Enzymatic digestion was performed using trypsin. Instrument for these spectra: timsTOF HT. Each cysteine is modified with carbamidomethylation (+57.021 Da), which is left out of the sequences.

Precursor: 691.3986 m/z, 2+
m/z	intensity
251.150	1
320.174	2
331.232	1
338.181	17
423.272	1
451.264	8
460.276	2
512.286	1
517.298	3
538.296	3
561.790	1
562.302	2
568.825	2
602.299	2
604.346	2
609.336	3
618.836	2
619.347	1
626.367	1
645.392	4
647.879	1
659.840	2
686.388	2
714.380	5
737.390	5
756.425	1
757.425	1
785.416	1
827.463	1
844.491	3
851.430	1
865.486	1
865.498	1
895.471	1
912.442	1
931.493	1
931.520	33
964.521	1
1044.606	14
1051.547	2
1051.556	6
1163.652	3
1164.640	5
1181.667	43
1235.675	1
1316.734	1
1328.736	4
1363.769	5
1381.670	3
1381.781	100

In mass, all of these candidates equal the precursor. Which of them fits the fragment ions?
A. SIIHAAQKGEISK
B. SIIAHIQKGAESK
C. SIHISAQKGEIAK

C, sequence SIHISAQKGEIAK.

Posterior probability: 0.99
Matched peaks: IH internal 251.15 | b3-H2O 320.17 | y3 331.23 | b3 338.18 | a4 423.27 | b4 451.26 | y4 460.28 | y5 517.30 | b5 538.30 | b6 609.34 | y6 645.39 | y12^2 647.88 | b7 737.39 | y7-NH3 756.43 | y8-NH3 827.46 | y8 844.49 | b8 865.49 | y9 931.52 | y10 1044.61 | b10 1051.56 | y11-H2O 1163.65 | b11 1164.64 | y11 1181.67 | b12 1235.68 | precursor 1381.78